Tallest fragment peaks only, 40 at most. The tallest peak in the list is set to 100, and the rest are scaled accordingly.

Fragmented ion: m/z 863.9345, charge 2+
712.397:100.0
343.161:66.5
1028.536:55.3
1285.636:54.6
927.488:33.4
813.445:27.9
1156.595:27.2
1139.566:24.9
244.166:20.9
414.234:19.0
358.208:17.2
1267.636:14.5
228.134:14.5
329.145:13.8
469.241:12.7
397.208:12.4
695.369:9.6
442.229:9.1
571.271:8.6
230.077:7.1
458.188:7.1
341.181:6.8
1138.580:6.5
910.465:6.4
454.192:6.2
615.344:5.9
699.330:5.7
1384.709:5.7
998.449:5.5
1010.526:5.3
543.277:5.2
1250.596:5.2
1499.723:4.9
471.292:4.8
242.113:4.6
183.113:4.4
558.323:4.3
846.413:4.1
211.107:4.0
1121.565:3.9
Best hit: LNDVEQTNTPGSLNPK (almost certain, 99%)
Modifications: none | Theoretical neutral mass: 1725.8533 Da | Explained intensity: 94% | Bond coverage: 13 of 15 | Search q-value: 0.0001 | Taxon: Staphylococcus aureus | Order taken from the database: L1-N2, P15-K16
Fragment matches: 211.11 b2-NH3, 228.13 b2, 230.08 int(ND), 242.11 int(PGS), 244.17 y2, 329.15 int(NDV), 341.18 y3-NH3, 343.16 b3, 358.21 y3, 414.23 a4, 442.23 b4, 458.19 int(NDVE), 469.24 int(PGSLN), 471.29 y4, 543.28 a5, 558.32 y5, 571.27 b5, 615.34 y6, 695.37 y7-NH3, 699.33 b6, 712.40 y7, 813.45 y8, 910.47 y9-NH3, 927.49 y9, 998.45 b9-NH3, 1010.53 y10-H2O, 1028.54 y10, 1138.58 y11-H2O, 1139.57 y11-NH3, 1156.60 y11, 1267.64 y12-H2O, 1285.64 y12, 1384.71 y13, 1499.72 y14

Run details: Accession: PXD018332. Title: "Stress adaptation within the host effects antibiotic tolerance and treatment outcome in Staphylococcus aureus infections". Origin (species): Staphylococcus aureus. Conditions of this sample: extract: insoluble protein fraction, trypsin digest. Cleaved with trypsin. Run on Q Exactive.